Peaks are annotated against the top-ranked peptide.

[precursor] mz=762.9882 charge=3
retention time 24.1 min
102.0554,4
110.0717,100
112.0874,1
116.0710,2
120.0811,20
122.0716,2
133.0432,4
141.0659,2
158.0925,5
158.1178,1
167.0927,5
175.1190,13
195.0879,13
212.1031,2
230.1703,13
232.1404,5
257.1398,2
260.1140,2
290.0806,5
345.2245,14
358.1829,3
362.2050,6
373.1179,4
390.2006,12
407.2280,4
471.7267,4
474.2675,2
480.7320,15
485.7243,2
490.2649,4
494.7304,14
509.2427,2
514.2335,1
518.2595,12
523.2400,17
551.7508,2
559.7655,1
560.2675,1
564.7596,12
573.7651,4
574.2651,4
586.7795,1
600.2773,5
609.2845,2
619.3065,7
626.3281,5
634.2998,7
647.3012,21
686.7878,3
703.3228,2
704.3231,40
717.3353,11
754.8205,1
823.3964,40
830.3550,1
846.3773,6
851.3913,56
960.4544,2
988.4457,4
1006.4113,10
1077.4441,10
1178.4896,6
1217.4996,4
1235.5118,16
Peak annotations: {"175.1190": "y(1)", "232.1404": "y(2)", "345.2245": "y(3)", "474.2675": "y(4)", "634.2998": "y(5)", "390.2006": "b(1)", "518.2595": "b(2)", "647.3012": "b(3)", "704.3231": "b(4)", "851.3913": "b(5)", "988.4457": "b(6)", "494.7304": "b(6)(2+)", "523.2400": "b(7)(2+)", "573.7651": "b(8)(2+)", "609.2845": "b(9)(2+)", "158.0925": "y(1)-NH3", "717.3353": "y(6)-CH4SO", "846.3773": "y(7)-CH4SO", "1006.4113": "y(8)-CH4SO", "1077.4441": "y(9)-CH4SO", "1178.4896": "y(10)-CH4SO", "1235.5118": "y(11)-CH4SO", "485.7243": "b(6)-H2O(2+)", "514.2335": "b(7)-H2O(2+)", "564.7596": "b(8)-H2O(2+)", "600.2773": "b(9)-H2O(2+)", "362.2050": "a(1)", "490.2649": "a(2)", "619.3065": "a(3)", "823.3964": "a(5)", "960.4544": "a(6)", "167.0927": "internal HG-CO", "195.0879": "internal HG", "290.0806": "internal C[+57.0215]E", "102.0554": "immonium E", "110.0717": "immonium H", "112.0874": "immonium R-NH3", "120.0811": "immonium F", "133.0432": "immonium C(cam)", "230.1703": "tag ion", "574.2651": "b(8)(2+) iso1"}
Top hit: [+229.1629]-C[+57.0215]QEGFHGTAC[+57.0215]EM[+15.9949]C[+57.0215]ELGR
Reliability: firm, 99%
Mods: a TMT 6/10/11-plex tag on the N-terminus, carbamidomethylation on C1, carbamidomethylation on C10, oxidation on M12 and carbamidomethylation on C13
Theoretical neutral mass: 2285.9489 Da
Share of listed intensity explained: 89%
Backbone bonds with an ion: 14 of 16
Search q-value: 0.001
From protein: Stabilin-1 (Stab1, Q8R4Y4)
Species: Mus musculus
Measured neutral mass: 2285.943 Da
Order not fixed by the main ion series: C10-M12

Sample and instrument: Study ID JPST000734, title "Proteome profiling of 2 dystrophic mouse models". The biological material was derived from Mus musculus. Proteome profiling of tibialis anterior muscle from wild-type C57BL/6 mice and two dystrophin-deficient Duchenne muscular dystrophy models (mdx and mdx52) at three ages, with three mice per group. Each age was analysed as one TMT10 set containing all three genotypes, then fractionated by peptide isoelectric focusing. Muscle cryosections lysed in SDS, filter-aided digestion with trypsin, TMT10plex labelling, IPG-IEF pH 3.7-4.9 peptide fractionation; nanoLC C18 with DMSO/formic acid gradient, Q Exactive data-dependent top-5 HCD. The sample: strain: C57BL/6 background; material: tibialis anterior muscle; health: mixed: healthy and Duchenne muscular dystrophy models; multiplexed genotypes: wild type, mdx, mdx52 (3 mice each); fraction: IEF fraction 65. Proteins were subjected to digestion with trypsin. The measurements used Q Exactive as the mass spectrometer and HCD for fragmentation.